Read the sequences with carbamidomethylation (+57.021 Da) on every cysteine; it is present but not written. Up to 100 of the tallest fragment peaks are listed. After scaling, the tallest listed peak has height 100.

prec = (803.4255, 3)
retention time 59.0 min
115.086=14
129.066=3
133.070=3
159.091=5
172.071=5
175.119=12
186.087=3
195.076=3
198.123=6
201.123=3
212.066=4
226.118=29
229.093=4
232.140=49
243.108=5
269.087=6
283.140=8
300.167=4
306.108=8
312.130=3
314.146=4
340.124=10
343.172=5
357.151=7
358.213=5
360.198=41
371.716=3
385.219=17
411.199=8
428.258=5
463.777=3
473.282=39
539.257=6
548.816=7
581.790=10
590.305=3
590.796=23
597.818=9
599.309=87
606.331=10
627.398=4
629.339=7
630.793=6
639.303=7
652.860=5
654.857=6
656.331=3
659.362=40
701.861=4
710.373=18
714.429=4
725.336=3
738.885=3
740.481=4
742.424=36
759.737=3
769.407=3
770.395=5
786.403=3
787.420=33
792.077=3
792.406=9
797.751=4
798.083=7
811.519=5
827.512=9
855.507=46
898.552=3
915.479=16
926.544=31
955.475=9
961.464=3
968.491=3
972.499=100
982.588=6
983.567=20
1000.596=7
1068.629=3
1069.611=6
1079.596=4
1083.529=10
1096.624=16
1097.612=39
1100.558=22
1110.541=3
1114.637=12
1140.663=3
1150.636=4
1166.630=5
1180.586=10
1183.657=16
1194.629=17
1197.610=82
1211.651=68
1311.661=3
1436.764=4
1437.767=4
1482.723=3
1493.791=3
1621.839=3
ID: N(deam)LRPFLLAGNNPQGQQWLQGR (confidence 50%); or N(deam)LRPFLIAGNNPQGQQWLQGR (confidence 50%)
Ions assigned, assuming the first: y1 +R = 175.119; y2 +G = 232.140; y3 +Q = 360.198; y4 +L = 473.282; y5 +W = 659.362; y6 +Q = 787.420; y7 +Q = 915.479; y8 +G = 972.499; y9 +Q = 1100.558; y10 +P = 1197.610; y10^2+ = 599.309; y11 +N = 1311.661; y11^2+ = 656.331; y13 +GN = 1482.723; b3 +N(deam)LR = 385.219; b5 +PF = 629.339; b6 +L = 742.424; b6^2+ = 371.716; b7 +L = 855.507; b7^2+ = 428.258; b8 +A = 926.544; b8^2+ = 463.777; b9 +G = 983.567; b10 +N = 1097.612; b11 +N = 1211.651; b11^2+ = 606.331; b12^2+ +P = 654.857; b13 +Q = 1436.764; b14 +G = 1493.791; b15 +Q = 1621.839; b17^2+ +QW = 968.491; y3-NH3 = 343.172; y6-NH3 = 770.395; y8-NH3 = 955.475; y9-NH3 = 1083.529; y10-NH3 = 1180.586; y10-NH3^2+ = 590.796; b10-H2O = 1079.596; b11-NH3 = 1194.629; b11-NH3^2+ = 597.818; b13-NH3^2+ = 710.373; b14-NH3^2+ = 738.885; a2 = 201.123; a6 = 714.429; a7 = 827.512; a8 = 898.552; a10 = 1069.611; a11 = 1183.657; p-NH3^3+ = 797.751; int. AG = 129.066; int. GN = 172.071; int. QG = 186.087; int. PQ-CO = 198.123; int. PQ = 226.118; int. NN = 229.093; int. AGN = 243.108; int. PQG = 283.140; int. QGQ = 314.146; int. AGNN = 357.151; int. PFL = 358.213; int. PQGQ = 411.199; int. PQGQQ = 539.257; int. PQGQQW = 725.336; imm(W) = 159.091; p-NH3^3+ iso1 = 798.083; b13 iso1 = 1437.767

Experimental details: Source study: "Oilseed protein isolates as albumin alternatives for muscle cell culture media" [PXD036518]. Experimental condition: organism: Brassica napus; material: rapeseed protein isolate; extract: alkaline extraction, acid precipitation, soluble at pH 7.2, ultrafiltration 3 kDa. Protease: trypsin. Note that the data were acquired on Orbitrap Exploris 480 with HCD fragmentation.